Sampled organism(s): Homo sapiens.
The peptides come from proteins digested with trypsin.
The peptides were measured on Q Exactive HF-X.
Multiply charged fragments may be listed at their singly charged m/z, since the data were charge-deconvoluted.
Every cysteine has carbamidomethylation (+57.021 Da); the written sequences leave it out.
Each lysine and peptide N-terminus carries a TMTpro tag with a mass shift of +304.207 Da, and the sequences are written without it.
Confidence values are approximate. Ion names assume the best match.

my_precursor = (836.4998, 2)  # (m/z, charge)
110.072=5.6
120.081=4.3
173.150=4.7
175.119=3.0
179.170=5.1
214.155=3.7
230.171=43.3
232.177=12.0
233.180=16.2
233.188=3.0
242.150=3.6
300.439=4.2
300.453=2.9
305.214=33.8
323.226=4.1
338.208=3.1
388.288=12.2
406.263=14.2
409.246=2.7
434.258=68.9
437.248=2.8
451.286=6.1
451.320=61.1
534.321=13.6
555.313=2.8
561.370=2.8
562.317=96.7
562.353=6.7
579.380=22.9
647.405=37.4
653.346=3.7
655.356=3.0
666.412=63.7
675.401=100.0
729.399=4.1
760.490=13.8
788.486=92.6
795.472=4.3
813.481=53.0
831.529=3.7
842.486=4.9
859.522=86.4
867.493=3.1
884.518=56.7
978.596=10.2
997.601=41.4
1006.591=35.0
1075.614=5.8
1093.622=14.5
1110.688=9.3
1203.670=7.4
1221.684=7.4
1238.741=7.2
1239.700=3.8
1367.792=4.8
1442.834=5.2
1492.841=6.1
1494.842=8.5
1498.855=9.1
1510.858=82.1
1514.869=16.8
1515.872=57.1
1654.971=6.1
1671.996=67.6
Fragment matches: {"y1 +K": 451.320, "y2 +Q": 579.380, "y3 +S": 666.412, "y4 +F": 813.481, "y5 +A": 884.518, "y6 +L": 997.601, "y7 +I": 1110.688, "y8 +Q": 1238.741, "b1 +E": 434.258, "b2 +Q": 562.317, "b3 +I": 675.401, "b4 +L": 788.486, "b5 +A": 859.522, "b6 +F": 1006.591, "b7 +S": 1093.622, "b8 +Q": 1221.684, "y2-H2O": 561.370, "y2-NH3": 562.353, "y4-H2O": 795.472, "y5-NH3": 867.493, "b7-H2O": 1075.614, "b8-H2O": 1203.670, "a1": 406.263, "a2": 534.321, "a3": 647.405, "a4": 760.490, "a5": 831.529, "a6": 978.596, "parent": 1671.996, "internal QI-CO": 214.155, "internal QI": 242.150, "imm(F)": 120.081, "intact tag": 305.214}
Putative peptide: EQILAFSQK
Est. probability: 0.99
Modifications: only the fixed ones | Formula: C64[13C]14H128N14[15N]4O21 | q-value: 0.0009 | Taxon: Homo sapiens | Neutral mass: 1670.985 Da | Order taken from the database: none